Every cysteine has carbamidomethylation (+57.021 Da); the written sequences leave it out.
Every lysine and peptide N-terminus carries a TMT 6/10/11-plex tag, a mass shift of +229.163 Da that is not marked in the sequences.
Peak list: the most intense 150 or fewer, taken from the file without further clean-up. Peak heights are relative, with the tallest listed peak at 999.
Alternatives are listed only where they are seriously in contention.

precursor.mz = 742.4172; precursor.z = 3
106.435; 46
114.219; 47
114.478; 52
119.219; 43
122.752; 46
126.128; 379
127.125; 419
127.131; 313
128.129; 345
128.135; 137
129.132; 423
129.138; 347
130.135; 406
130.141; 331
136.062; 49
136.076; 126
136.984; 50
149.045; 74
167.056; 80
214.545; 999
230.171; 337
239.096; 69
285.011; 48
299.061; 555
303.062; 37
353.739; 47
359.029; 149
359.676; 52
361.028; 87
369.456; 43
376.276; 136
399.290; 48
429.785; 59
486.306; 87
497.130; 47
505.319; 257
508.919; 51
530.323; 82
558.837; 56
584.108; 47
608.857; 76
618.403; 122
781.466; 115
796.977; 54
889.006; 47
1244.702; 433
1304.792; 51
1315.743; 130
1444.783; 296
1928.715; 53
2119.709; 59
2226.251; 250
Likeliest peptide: KAAQNSGEAEYIEK - 99%
Mods: only the fixed ones | Chemical formula: C89[13C]12H164N21[15N]3O31 | Precursor error: -0.5 ppm | Intensity explained: 59% | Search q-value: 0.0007 | Taxon: Homo sapiens
Assigned peaks: y1 376.276, y2 505.319, y3 618.403, y4 781.466, b5(2+) 486.306, b8 1244.702, b9 1315.743, b10 1444.783, immonium Y 136.076, cleaved tag 230.171, reporter ion 126.128, reporter ion 127.125, reporter ion 127.131, reporter ion 128.129, reporter ion 128.135, reporter ion 129.132, reporter ion 129.138, reporter ion 130.135, reporter ion 130.141

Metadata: In terms of species, the sample is from Homo sapiens. Conditions of this sample: strain: iPSC line with NKX2-1 GFP and SFTPC tdTomato reporters; material: iPSC-derived alveolar epithelial type 2 cells; genotype: doxycycline-inducible KRAS G12D in AAVS1; extract: whole proteome; tmt mix: doxycycline vs vehicle. Digestion enzyme: trypsin. MS/MS acquired on Q Exactive HF-X. The peak lists were processed by MaxQuant, which moves fragments of known charge to their 1+ m/z.